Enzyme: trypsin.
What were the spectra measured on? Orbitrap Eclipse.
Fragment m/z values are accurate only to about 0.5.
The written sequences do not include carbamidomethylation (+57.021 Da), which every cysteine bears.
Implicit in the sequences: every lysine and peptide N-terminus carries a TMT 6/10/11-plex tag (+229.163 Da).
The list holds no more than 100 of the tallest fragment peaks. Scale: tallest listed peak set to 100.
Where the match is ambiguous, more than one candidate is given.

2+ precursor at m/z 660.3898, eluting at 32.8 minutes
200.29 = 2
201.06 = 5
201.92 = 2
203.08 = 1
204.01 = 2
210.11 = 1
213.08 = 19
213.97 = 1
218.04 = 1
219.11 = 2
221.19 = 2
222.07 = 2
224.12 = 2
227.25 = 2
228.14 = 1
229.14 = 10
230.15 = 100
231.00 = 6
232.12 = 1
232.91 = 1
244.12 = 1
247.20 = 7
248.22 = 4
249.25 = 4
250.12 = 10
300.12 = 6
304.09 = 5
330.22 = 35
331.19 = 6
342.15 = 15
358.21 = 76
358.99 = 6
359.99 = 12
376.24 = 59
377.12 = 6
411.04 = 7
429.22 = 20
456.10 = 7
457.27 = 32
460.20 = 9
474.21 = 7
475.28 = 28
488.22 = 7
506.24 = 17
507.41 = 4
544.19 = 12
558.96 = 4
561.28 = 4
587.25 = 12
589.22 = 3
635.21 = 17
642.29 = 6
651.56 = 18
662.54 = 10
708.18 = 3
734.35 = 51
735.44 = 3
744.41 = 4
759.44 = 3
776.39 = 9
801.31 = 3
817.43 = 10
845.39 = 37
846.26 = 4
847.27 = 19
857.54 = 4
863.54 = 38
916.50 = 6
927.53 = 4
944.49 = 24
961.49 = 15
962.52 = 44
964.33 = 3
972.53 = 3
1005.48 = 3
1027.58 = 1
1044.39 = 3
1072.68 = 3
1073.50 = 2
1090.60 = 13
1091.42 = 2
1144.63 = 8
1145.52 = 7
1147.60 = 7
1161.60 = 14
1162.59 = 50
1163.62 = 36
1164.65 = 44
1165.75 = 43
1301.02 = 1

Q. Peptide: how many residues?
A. 7 amino acid residues.

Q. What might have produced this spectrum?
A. QVSDWVK, 0.99

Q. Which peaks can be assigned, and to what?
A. {"y1": 376.24, "y2": 475.28, "y4": 776.39, "y5": 863.54, "y6": 962.52, "b1": 358.21, "b2": 457.27, "b3": 544.19, "b5": 845.39, "b6": 944.49, "y4-17": 759.44, "b4-17": 642.29, "b6-17": 927.53, "a1": 330.22, "a2": 429.22, "a5": 817.43, "a6": 916.50, "parent-18^2": 651.56, "y1 M+1": 377.12, "b5 M+1": 846.26}

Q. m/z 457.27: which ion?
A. The annotation at m/z 457.27 is b2, which stands for the first 2 residues (QV), charge 1+.

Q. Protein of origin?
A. Unconventional myosin-VIIb (Myo7b, Q99MZ6), residues 1862 to 1868.

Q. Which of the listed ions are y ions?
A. y1, y2, y4, y5 and y6.